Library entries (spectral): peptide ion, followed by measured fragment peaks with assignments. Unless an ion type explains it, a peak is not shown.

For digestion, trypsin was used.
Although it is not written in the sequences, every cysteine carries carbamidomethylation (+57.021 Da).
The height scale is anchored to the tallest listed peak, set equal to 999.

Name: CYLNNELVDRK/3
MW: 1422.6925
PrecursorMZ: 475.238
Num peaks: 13
102.055 227 imm(E)
129.102 386 y1-H2O
130.086 167 y1-NH3
133.043 128 a1
136.076 999 imm(Y)
147.113 282 y1
296.106 408 a2
303.213 200 y2
324.101 157 b2
418.239 175 y3
437.185 115 b3
517.308 527 y4
630.393 342 y5
Probability correct: 99%